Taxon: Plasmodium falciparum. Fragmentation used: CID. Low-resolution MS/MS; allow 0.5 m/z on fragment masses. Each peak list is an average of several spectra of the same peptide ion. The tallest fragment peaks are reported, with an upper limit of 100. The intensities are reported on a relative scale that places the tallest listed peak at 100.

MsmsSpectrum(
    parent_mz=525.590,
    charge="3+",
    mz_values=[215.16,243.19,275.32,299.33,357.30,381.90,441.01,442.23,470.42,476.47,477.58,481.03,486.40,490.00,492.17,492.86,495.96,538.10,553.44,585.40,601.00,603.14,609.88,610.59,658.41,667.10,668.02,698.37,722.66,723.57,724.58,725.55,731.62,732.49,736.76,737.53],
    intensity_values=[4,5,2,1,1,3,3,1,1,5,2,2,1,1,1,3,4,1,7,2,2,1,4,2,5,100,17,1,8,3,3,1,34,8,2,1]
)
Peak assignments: y11(2+) = 667.10, y12(2+) = 731.62, y12-18(2+) = 722.66, y9(2+) = 553.44, b2 = 243.19, a2 = 215.16, y8(2+) = 495.96, y10(2+) = 609.88, y6(2+) = 381.90, y2 = 275.32
Sequence: IENIDLDNEEDKK
Certainty: high, 99%
Could also be: none in contention
Mods: none
Chemical formula: C65H107N17O28
Theoretical neutral mass: 1573.7471 Da